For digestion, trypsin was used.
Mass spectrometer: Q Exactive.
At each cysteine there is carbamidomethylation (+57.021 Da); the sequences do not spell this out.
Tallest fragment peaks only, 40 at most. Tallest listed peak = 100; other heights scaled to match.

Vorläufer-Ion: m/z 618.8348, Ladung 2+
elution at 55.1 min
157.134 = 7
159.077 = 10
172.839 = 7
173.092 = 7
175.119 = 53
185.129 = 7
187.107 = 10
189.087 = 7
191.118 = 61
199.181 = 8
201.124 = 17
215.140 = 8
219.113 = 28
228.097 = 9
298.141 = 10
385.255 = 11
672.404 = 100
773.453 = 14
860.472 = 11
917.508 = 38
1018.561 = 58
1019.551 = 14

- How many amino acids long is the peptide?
  A total of 12 residues.

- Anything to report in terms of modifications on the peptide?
  No, none to report.

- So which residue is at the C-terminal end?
  That is arginine (R).

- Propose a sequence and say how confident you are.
  FATGSTPTSVIR
Conf.: firm
Lower-ranked matches: none

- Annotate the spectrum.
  {"y(1) +R": 175.119, "y(6)": 672.404, "y(7) +T": 773.453, "y(9) +GS": 917.508, "y(10) +T": 1018.561, "b(2) +FA": 219.113, "a(2)": 191.118, "int. TG": 159.077, "int. AT": 173.092, "int. SV": 187.107, "int. ST": 189.087}

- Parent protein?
  Succinate dehydrogenase [ubiquinone] flavoprotein subunit, mitochondrial (THAPSDRAFT_42475, B8CCT7, Thalassiosira pseudonana), residues 491 to 502.

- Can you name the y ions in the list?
  y1, y6, y7, y9 and y10.

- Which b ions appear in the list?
  b2.

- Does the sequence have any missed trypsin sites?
  None present.